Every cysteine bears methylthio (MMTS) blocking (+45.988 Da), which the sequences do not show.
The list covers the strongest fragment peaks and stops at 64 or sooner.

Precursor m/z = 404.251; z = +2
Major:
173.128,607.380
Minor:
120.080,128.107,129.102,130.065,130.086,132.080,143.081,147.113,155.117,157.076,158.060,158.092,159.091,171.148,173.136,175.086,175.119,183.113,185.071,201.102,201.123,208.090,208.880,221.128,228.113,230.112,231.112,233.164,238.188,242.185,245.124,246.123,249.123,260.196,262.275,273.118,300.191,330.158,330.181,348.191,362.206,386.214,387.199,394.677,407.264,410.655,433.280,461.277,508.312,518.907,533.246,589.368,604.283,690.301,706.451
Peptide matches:
1) TVVTFLK | 99%
Mods: none; Chemical formula: C39H66N8O10; Calculated monoisotopic mass: 806.4902 Da; Bond coverage: 6 of 6; Measured neutral mass: 806.487 Da; Order not fixed by the main ion series: none
Labelled peaks:
  173.128 a2
  607.380 y5
  330.181 internal-VTF-H2O
  201.123 b2
  260.196 y2
  120.080 immonium F
  508.312 y4
  147.113 y1
  407.264 y3
  129.102 y1-H2O
  348.191 internal-VTF
  249.123 internal-TF
  183.113 b2-H2O
  130.086 y1-NH3
  706.451 y6
  589.368 y5-H2O
  362.206 internal-TFL
  221.128 internal-TF-CO
  461.277 internal-VTFL
  300.191 b3
  242.185 y2-H2O
  231.112 internal-TF-H2O

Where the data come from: The origin of the sample is Marchantia polymorpha. Enzyme: trypsin. Mass spectrometer Orbitrap Exploris 480, fragmentation HCD.